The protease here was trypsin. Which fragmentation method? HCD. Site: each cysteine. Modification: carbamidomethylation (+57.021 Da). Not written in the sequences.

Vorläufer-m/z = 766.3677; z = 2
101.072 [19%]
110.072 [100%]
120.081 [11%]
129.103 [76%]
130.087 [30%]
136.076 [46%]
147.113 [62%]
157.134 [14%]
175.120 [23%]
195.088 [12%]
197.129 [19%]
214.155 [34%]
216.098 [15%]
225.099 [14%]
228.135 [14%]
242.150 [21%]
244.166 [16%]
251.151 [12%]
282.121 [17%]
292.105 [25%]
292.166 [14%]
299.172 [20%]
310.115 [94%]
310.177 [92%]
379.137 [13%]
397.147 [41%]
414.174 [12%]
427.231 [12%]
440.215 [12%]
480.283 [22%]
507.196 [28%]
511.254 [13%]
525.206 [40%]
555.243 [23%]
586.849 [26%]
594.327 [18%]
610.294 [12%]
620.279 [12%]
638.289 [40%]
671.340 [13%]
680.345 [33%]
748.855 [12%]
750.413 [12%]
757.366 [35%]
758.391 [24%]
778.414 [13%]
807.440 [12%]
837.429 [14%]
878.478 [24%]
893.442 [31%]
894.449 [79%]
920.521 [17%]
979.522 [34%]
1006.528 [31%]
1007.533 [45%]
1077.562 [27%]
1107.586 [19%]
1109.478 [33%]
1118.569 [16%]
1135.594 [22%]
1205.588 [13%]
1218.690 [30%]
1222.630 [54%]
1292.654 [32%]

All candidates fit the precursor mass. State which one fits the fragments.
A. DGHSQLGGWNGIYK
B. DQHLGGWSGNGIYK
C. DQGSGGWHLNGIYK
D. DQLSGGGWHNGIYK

The peptide is DGHSQLGGWNGIYK (A). Matched b and y fragment ions: 16 for A, 6 for B, 6 for C and 6 for D.

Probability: 99%
Matched peaks:
- 147.113: y1
- 310.177: y2
- 480.283: y4
- 594.327: y5
- 837.429: y7
- 894.449: y8
- 1007.533: y9
- 1135.594: y10
- 1222.630: y11
- 680.345: y12 2+
- 310.115: b3
- 397.147: b4
- 525.206: b5
- 638.289: b6
- 1109.478: b11
- 555.243: b11 2+
- 129.103: y1-H2O
- 130.087: y1-NH3
- 292.166: y2-H2O
- 1118.569: y10-NH3
- 1205.588: y11-NH3
- 671.340: y12-H2O 2+
- 292.105: b3-H2O
- 379.137: b4-H2O
- 507.196: b5-H2O
- 620.279: b6-H2O
- 282.121: a3
- 610.294: a6
- 757.366: precursor-H2O 2+
- 195.088: internal GH
- 214.155: internal QL-CO
- 216.098: internal SQ
- 225.099: internal HS
- 228.135: internal LGG
- 242.150: internal QL
- 299.172: internal QLG
- 101.072: immonium Q
- 110.072: immonium H
- 136.076: immonium Y